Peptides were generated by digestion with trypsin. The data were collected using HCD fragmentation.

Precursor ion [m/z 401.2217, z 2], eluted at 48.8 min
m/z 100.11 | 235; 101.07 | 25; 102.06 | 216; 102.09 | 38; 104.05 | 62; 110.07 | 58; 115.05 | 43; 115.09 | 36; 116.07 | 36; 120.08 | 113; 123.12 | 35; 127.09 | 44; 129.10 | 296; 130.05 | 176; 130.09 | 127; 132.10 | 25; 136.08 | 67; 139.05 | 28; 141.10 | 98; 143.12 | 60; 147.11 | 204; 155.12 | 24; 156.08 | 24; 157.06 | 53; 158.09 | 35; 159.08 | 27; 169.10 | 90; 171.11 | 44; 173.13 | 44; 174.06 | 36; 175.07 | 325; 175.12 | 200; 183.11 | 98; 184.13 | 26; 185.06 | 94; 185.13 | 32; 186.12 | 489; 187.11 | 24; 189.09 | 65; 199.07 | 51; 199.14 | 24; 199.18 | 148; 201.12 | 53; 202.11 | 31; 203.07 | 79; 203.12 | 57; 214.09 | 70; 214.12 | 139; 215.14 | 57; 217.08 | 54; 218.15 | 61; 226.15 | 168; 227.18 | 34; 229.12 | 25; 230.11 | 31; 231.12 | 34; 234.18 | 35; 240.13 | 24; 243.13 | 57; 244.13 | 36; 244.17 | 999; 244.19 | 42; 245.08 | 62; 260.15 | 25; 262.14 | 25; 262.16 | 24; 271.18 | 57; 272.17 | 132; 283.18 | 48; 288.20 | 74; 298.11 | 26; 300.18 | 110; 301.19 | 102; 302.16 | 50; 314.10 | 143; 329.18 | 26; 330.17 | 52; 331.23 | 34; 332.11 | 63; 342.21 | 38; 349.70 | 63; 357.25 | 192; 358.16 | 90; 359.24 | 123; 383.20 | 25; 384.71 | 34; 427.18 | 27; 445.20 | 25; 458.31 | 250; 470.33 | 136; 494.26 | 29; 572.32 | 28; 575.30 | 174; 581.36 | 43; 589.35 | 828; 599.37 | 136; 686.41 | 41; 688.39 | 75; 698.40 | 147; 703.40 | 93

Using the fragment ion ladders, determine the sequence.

Neutral mass 800.429 Da (precursor m/z 401.2217, 2+).

y series | from C-terminus | start H2O + H+ (19.018):
y1 147.11: +128.09 = K
y2 244.17: +97.06 = P
y3 357.25: +113.08 = L/I
y4 470.33: +113.08 = L/I
y5 599.37: +129.04 = E
y6 686.41: +87.04 = S
Difference between MH+ and the last y ion: 115.03 = D

The b-ion series, read from the N-terminus, with a start of 1.007 (one proton):
b2 203.07: +202.06 = a gap that could be A + M, or C + V, or D + S
b3 332.11: +129.04 = E
b4 445.20: +113.09 = L/I
What remains between the final b ion and the whole peptide (MH+, less water)? 338.23 = a gap that this step does not resolve

Sequence matched: DSELLPK (theoretical mass 800.428 Da). The ladders do not distinguish L from I.

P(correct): 0.99
Peak labels: imm E 102.06; y1-H2O 129.10; y1-NH3 130.09; y1 147.11; a2 175.07; b2-H2O 185.06; b2 203.07; y2-H2O 226.15; y2 244.17; b3-H2O 314.10; int. SEL 330.17; b3 332.11; y3 357.25; b4-H2O 427.18; b4 445.20; y4 470.33; y5-H2O 581.36; y5 599.37; y6 686.41